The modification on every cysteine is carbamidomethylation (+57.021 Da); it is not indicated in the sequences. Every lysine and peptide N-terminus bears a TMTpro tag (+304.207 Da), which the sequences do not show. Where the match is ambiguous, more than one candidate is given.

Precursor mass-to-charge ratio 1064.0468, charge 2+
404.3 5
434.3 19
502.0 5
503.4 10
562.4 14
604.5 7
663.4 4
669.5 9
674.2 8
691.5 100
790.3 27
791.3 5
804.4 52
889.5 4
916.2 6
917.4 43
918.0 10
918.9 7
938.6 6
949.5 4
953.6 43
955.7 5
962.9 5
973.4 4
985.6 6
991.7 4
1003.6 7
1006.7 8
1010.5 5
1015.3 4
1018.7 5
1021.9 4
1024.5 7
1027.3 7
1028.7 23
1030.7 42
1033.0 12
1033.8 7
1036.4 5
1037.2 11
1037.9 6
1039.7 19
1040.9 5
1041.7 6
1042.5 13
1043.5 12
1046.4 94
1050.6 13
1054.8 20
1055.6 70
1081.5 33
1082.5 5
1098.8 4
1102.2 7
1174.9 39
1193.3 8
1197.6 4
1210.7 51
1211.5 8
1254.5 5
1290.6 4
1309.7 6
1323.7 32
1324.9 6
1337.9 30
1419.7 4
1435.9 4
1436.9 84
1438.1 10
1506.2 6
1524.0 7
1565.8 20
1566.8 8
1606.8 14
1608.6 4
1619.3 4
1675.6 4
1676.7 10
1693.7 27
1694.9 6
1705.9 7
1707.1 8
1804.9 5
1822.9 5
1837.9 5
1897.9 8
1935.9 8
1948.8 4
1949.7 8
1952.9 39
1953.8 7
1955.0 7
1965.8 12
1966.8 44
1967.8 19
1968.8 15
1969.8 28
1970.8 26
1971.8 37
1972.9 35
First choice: EQELLEQYVSTVNDR [0.99]
Molecular formula: C85[13C]7H148N22[15N]2O33 | Theoretical neutral mass: 2126.0816 Da | Precursor error: -1.2 ppm | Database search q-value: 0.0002 | Source protein: MICAL-like protein 2 (MICALL2, Q8IY33) | Location: 837-851 | Measured neutral mass: 2126.079 Da
What each peak is:
y3: 404.3
b1: 434.3
y4: 503.4
b2: 562.4
y5: 604.5
a3: 663.4
y6 or b3: 691.5
y7: 790.3
y7 M+1: 791.3
b4: 804.4
a5: 889.5
b5: 917.4
y8: 953.6
a6: 1018.7
b6-H2O: 1028.7
b6: 1046.4
y9: 1081.5
y9 M+1: 1082.5
b7: 1174.9
y10: 1210.7
y10 M+1: 1211.5
a8: 1309.7
y11: 1323.7
y11 M+1: 1324.9
b8: 1337.9
y12 or b9: 1436.9
b10: 1524.0
y13: 1565.8
y13 M+1: 1566.8
b11-H2O: 1606.8
y14-NH3: 1676.7
y14: 1693.7
y14 M+1: 1694.9
b12-H2O: 1705.9
b13: 1837.9
b14-NH3: 1935.9
b14: 1952.9
b14 M+1: 1953.8

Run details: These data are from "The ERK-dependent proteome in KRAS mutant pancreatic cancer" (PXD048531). The sample originates from Homo sapiens. Sample details: material: cultured cells; health: pancreatic ductal adenocarcinoma (KRAS mutant); extract: total peptides (global proteome); multiplexed conditions: SCH772984 1 uM vs vehicle (DMSO), 1 h and 24 h; fraction: 8. The digesting enzyme was trypsin. Instrument: Orbitrap Fusion Lumos (fragmentation by CID). MS2 resolution: low (0.5 m/z tolerance).